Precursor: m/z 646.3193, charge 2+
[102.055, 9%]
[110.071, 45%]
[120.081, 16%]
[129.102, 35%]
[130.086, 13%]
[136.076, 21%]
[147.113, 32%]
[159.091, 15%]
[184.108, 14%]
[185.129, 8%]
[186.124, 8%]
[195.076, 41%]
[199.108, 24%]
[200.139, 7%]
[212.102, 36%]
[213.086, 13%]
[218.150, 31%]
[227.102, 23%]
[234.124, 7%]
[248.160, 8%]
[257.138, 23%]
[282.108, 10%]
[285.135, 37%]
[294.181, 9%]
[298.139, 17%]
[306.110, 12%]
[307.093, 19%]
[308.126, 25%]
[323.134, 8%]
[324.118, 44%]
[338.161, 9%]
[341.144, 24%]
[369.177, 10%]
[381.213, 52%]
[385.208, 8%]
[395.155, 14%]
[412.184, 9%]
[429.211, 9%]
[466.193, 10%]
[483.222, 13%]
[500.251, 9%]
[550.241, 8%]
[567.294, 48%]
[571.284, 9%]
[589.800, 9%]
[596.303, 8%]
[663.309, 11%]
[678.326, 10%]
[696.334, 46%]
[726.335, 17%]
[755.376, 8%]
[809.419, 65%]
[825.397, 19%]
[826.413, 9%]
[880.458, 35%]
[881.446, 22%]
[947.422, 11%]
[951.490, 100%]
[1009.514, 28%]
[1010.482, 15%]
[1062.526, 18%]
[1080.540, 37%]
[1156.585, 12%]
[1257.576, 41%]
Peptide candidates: {"NPEAAIEWYAK": 0.99}
Modified residues: none | Calculated mass: 1290.6245 Da | Precursor error: -0.3 ppm | Precursor neutral mass: 1290.624 Da
Fragment ions: 147.113 (y1); 218.150 (y2); 381.213 (y3); 567.294 (y4); 696.334 (y5); 809.419 (y6); 880.458 (y7); 951.490 (y8); 1080.540 (y9); 212.102 (b2); 341.144 (b3); 412.184 (b4); 483.222 (b5); 596.303 (b6); 129.102 (y1-18); 130.086 (y1-17); 200.139 (y2-18); 678.326 (y5-18); 1062.526 (y9-18); 195.076 (b2-17); 323.134 (b3-18); 324.118 (b3-17); 395.155 (b4-17); 466.193 (b5-17); 184.108 (a2); 185.129 (int(AI)); 199.108 (int(PE-28)); 227.102 (int(PE)); 298.139 (int(PEA)); 369.177 (int(PEAA)); 385.208 (int(EAAI)); 429.211 (int(IEW)); 500.251 (int(AIEW)); 102.055 (imm. E); 136.076 (imm. Y); 159.091 (imm. W)

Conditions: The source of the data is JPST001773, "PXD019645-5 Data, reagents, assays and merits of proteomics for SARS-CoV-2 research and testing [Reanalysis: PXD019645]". The peptides come from proteins digested with trypsin. Spectra were acquired on Orbitrap Fusion Lumos.